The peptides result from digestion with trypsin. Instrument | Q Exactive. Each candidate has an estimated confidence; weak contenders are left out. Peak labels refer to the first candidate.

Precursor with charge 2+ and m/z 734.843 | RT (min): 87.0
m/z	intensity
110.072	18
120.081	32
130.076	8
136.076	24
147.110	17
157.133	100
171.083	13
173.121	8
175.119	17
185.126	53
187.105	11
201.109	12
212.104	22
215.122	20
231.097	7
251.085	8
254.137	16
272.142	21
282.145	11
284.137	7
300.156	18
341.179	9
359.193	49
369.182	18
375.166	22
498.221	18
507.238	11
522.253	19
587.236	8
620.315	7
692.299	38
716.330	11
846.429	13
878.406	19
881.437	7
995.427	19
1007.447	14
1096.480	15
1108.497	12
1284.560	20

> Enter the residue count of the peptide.
It contains 13 residues.

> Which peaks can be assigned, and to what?
359.193 (y3), 522.253 (y4), 846.429 (y7), 995.427 (y8), 498.221 (y8^2), 1096.480 (y9), 1284.560 (y11), 185.126 (b2), 341.179 (y3-H2O), 716.330 (y6-NH3), 157.133 (a2), 212.104 (int. PN), 375.166 (int. PNY), 136.076 (immonium Y)

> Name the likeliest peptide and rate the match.
AISTTC[+45.9877]IPNYPDK, probability 0.99